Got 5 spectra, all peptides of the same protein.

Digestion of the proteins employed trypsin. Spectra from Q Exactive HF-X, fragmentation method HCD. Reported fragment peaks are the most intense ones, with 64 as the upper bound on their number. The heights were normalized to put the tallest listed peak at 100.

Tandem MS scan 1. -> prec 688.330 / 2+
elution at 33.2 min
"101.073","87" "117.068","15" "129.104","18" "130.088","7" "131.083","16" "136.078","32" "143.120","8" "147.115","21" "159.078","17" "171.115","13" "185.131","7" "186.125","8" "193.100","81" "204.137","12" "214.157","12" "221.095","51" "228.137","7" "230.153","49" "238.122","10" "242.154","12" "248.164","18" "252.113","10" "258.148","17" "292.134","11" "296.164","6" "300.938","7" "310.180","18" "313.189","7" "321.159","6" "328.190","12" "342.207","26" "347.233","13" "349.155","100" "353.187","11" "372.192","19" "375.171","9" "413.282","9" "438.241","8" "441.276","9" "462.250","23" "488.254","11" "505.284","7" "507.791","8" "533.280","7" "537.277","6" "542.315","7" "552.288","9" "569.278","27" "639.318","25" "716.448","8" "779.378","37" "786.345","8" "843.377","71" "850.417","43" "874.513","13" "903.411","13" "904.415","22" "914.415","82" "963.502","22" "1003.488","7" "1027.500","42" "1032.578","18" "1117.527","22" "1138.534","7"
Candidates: {"GYQLAGM[Oxidation]SNQYK": 0.99}
Ions assigned: {"immonium Q": 101.073, "y1-H2O": 129.104, "y1-NH3": 130.088, "immonium Y": 136.078, "y1": 147.115, "int. LA": 185.131, "a2": 193.100, "int. QL-CO": 214.157, "b2": 221.095, "int. QL": 242.154, "int. YQ": 292.134, "y2": 310.180, "int. QLA": 313.189, "a3": 321.159, "b3": 349.155, "y3": 438.241, "a5": 505.284, "b5": 533.280, "y4": 552.288, "y10-H2O^2": 569.278, "y5": 639.318, "y7-CH4SO": 779.378, "y7": 843.377, "y8-CH4SO": 850.417, "y8": 914.415, "y9-CH4SO": 963.502, "y9": 1027.500, "y10-NH3": 1138.534}

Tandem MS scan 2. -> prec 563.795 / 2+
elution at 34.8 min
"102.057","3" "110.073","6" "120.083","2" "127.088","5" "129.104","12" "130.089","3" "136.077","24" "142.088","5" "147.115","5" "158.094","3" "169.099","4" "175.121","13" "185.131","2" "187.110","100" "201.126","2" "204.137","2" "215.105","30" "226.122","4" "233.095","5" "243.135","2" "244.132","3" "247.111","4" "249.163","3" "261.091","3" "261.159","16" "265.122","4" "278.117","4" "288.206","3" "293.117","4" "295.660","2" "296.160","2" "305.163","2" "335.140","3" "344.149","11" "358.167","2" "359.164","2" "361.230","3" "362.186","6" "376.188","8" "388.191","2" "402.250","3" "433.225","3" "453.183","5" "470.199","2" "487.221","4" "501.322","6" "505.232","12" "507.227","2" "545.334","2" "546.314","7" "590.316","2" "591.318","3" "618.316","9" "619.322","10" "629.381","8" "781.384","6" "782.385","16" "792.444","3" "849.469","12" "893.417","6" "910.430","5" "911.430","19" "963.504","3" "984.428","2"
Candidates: {"YNGYQVQVR": 0.99}
Ions assigned: {"immonium Y": 136.077, "y1-NH3": 158.094, "y1": 175.121, "b2-NH3": 261.091, "b2": 278.117, "b3": 335.140, "y3": 402.250, "y4": 501.322, "y5": 629.381, "y6": 792.444, "y7": 849.469, "y8": 963.504}
Probably mixed in: DVEYIEDNK [z=2] - y1 147.115, b2 215.105, y2 261.159, b3 344.149, y3 376.188, y4 505.232, y5 618.316, y6 781.384, y7 910.430

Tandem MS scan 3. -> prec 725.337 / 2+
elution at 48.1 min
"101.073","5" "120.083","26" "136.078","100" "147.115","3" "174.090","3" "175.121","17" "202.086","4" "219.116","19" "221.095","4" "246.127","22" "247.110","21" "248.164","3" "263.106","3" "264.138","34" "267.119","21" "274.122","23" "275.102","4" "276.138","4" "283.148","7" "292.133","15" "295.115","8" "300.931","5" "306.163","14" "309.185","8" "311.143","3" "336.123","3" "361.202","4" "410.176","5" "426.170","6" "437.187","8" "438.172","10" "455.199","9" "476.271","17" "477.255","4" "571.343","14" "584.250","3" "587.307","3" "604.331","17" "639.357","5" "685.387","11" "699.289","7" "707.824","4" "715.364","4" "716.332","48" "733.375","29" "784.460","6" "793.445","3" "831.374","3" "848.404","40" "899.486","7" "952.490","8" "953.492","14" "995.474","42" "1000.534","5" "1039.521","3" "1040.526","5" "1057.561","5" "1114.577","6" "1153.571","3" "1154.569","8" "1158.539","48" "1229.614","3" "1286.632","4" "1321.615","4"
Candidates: {"QYYFDEQGLMR": 0.99}
Ions assigned: {"a1": 101.073, "immonium F": 120.083, "immonium Y": 136.078, "y1": 175.121, "int. FD": 263.106, "a2": 264.138, "b2-H2O": 274.122, "int. YF-CO": 283.148, "b2": 292.133, "y2": 306.163, "int. YF": 311.143, "int. YFD": 426.170, "b3-H2O": 437.187, "b3-NH3": 438.172, "b3": 455.199, "y4": 476.271, "y5-NH3": 587.307, "y5": 604.331, "b5-H2O": 699.289, "y6-H2O": 715.364, "precursor-H2O^2": 716.332, "y6": 733.375, "y7-NH3": 831.374, "y7": 848.404, "y8": 995.474, "y9": 1158.539, "y10": 1321.615}
Probably mixed in: YMNSPESPFFTK [z=2] - y1 147.115, y2 248.164, b2 295.115, y5 639.357, y8 952.490, y9 1039.521, y10 1153.571

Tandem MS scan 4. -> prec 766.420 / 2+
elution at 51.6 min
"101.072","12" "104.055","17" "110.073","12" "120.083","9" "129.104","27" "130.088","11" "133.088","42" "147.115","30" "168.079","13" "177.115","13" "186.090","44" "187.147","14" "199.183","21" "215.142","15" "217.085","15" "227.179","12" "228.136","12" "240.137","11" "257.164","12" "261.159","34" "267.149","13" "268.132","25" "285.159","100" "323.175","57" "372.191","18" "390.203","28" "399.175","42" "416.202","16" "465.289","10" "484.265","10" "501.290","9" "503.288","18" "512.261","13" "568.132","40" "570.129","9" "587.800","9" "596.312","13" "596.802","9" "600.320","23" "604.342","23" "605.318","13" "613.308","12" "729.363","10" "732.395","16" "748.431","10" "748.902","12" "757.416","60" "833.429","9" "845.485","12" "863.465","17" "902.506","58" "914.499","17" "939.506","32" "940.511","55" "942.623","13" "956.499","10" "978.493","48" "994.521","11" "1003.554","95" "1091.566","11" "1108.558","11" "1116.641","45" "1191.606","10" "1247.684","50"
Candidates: {"QGVMLTGLQTIENK": 0.99}
Ions assigned: {"a1": 101.072, "immonium M": 104.055, "y1-H2O": 129.104, "y1-NH3": 130.088, "y1": 147.115, "b2-H2O": 168.079, "b2": 186.090, "int. LT-CO": 187.147, "int. LT": 215.142, "a3": 257.164, "y2": 261.159, "b3-H2O": 267.149, "b3-NH3": 268.132, "b3": 285.159, "y3-H2O": 372.191, "y3": 390.203, "b4-NH3": 399.175, "b4": 416.202, "y4": 503.288, "b5-NH3": 512.261, "y5": 604.342, "b6-NH3": 613.308, "y6": 732.395, "precursor-H2O^2": 757.416, "y7": 845.485, "y8": 902.506, "y9": 1003.554, "y10": 1116.641, "y11": 1247.684}

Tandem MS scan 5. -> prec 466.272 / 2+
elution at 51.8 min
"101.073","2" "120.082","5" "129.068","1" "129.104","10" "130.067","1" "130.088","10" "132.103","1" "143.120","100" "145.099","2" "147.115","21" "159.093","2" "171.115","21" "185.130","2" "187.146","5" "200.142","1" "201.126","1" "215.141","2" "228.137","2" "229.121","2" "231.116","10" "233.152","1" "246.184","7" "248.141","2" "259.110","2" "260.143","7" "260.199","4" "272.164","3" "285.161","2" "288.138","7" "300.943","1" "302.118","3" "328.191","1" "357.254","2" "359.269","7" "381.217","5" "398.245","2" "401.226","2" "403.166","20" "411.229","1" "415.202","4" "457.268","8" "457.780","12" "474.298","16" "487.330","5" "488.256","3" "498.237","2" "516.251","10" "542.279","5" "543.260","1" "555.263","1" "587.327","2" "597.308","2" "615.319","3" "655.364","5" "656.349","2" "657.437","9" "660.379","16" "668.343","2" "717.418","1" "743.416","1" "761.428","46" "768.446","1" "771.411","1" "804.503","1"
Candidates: {"GITWDLVK": 0.99}
Ions assigned: {"y1-H2O": 129.104, "y1-NH3": 130.088, "a2": 143.120, "y1": 147.115, "immonium W": 159.093, "b2": 171.115, "int. IT-CO": 187.146, "int. DL-CO": 201.126, "int. IT": 215.141, "int. DL": 229.121, "y2": 246.184, "int. TW-CO": 260.143, "b3": 272.164, "int. TW": 288.138, "int. WD": 302.118, "int. DLV": 328.191, "y3": 359.269, "y6^2": 381.217, "int. ITW": 401.226, "int. TWD": 403.166, "int. WDL": 415.202, "precursor-H2O^2": 457.268, "y4": 474.298, "int. ITWD": 516.251, "b5-H2O": 555.263, "y5": 660.379, "b6-H2O": 668.343, "y6-H2O": 743.416, "y6": 761.428}

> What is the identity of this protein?
dextransucrase (KIJ07_01180, A0ABS7V231, Leuconostoc gelidum).